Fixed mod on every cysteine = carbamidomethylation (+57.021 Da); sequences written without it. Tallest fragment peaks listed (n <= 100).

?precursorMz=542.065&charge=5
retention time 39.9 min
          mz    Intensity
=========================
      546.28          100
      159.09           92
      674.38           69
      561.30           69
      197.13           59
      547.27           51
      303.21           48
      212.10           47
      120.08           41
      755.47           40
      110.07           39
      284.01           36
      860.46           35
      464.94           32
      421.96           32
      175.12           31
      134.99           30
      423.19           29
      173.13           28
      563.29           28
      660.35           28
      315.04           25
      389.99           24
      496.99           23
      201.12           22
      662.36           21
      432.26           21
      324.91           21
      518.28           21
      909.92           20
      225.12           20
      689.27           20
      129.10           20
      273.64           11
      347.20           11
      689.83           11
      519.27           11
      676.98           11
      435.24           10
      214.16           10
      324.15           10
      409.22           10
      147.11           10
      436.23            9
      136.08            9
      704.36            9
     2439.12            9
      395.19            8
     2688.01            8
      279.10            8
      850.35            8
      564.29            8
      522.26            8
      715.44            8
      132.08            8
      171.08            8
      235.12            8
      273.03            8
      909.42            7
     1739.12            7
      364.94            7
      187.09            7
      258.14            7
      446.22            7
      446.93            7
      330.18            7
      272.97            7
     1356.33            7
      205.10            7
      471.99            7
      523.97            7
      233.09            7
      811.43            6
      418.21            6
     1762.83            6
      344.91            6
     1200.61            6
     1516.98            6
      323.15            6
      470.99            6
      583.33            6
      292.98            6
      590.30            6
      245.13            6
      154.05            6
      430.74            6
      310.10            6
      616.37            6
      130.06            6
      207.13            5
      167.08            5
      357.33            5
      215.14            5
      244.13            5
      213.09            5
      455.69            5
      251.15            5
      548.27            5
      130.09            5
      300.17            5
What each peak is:
y1 175.12
y2 303.21
y3 432.26
y4 561.30
y5 674.38
y6 860.46
y6²⁺ 430.74
y9²⁺ 590.30
y15²⁺ 909.42
y17³⁺ 676.98
b5 564.29
b2-NH3 225.12
b4-H2O 409.22
b5-H2O 546.28
b5-H2O²⁺ 273.64
b6-NH3 660.35
b6-H2O²⁺ 330.18
b13-NH3²⁺ 689.83
a2 214.16
int(TM-CO) 205.10
int(PH-CO) 207.13
int(PN) 212.10
int(TM) 233.09
int(PH) 235.12
int(HL) 251.15
int(EK) 258.14
int(WL) 300.17
int(GQH) 323.15
int(LGQH) 436.23
int(PNPH) 446.22
imm. H 110.07
imm. W 159.09
y15²⁺ 13C 909.92
Sequence: QLGQHLPNPHSGEMSTMWLEEKR picked at isotope +1, very likely
Modifications: none
Formula: C116H181N35O36S2
Cleavages seen: 10 of 22
Source protein: Zinc finger protein 18 (ZNF18, P17022)
Location: 369-391
Precursor neutral mass: 2705.289 Da (M+1 peak)

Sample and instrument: The sample analysed here came from Homo sapiens. Protease used: trypsin. For these spectra the fragmentation method was HCD.